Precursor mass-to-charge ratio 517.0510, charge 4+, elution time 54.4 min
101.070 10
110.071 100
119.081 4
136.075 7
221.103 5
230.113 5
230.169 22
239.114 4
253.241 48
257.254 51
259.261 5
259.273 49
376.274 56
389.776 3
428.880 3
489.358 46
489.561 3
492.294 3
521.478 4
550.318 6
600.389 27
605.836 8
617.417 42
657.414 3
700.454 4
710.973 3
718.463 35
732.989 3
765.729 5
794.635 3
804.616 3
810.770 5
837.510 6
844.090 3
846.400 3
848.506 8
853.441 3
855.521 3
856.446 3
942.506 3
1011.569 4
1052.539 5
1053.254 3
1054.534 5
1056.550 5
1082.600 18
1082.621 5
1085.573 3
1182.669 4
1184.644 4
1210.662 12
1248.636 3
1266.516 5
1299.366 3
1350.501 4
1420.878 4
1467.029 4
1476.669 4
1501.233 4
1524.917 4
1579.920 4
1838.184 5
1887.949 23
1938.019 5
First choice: (+229.16)-K(+229.16)TC(+57.02)YAQHTQIK(+229.16)
How sure: high, 99%
Formula: C83[13C]12H156N21[15N]3O24S; Mass error: -0.5 ppm; Backbone bonds with an ion: 8 of 10; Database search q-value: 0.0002; Precursor neutral mass: 2064.175 Da; Order taken from the database: K1-C3
Explained peaks:
101.070 10 imm(Q)
110.071 100 imm(H)
119.081 4 unknown
136.075 7 imm(Y)
221.103 5 int. HT-18
230.113 5 int. TQ
230.169 22 intact tag
239.114 4 int. HT
253.241 48 unknown
257.254 51 unknown
259.261 5 unknown
259.273 49 unknown
376.274 56 y1
389.776 3 unknown
428.880 3 unknown
489.358 46 y2
489.561 3 unknown
492.294 3 y6^2
521.478 4 unknown
550.318 6 unknown
600.389 27 y3-17
605.836 8 b6^2
617.417 42 y3
657.414 3 unknown
700.454 4 y4-18
710.973 3 unknown
718.463 35 y4
732.989 3 unknown
765.729 5 unknown
794.635 3 unknown
804.616 3 unknown
810.770 5 unknown
837.510 6 y5-18
844.090 3 unknown
846.400 3 unknown
848.506 8 b3
853.441 3 unknown
855.521 3 y5
856.446 3 unknown
942.506 3 unknown
1011.569 4 b4
1052.539 5 unknown
1053.254 3 unknown
1054.534 5 unknown
1056.550 5 unknown
1082.600 18 b5
1082.621 5 unknown
1085.573 3 unknown
1182.669 4 a6
1184.644 4 unknown
1210.662 12 b6
1248.636 3 unknown
1266.516 5 unknown
1299.366 3 unknown
1350.501 4 unknown
1420.878 4 unknown
1467.029 4 unknown
1476.669 4 unknown
1501.233 4 unknown
1524.917 4 unknown
1579.920 4 unknown
1838.184 5 unknown
1887.949 23 unknown
1938.019 5 unknown

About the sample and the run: The biological material was derived from Mytilus galloprovincialis. Sample conditions: run type: fraction series; material: gills; mixed conditions: control, solvent control (acetone) and TDCPP 10 µg/L at 7 and 28 days; extract: high pH reversed-phase peptide fraction; fraction: fraction 7. The proteins had been digested by trypsin. The mass spectrometer used for acquisition was LTQ Orbitrap Elite.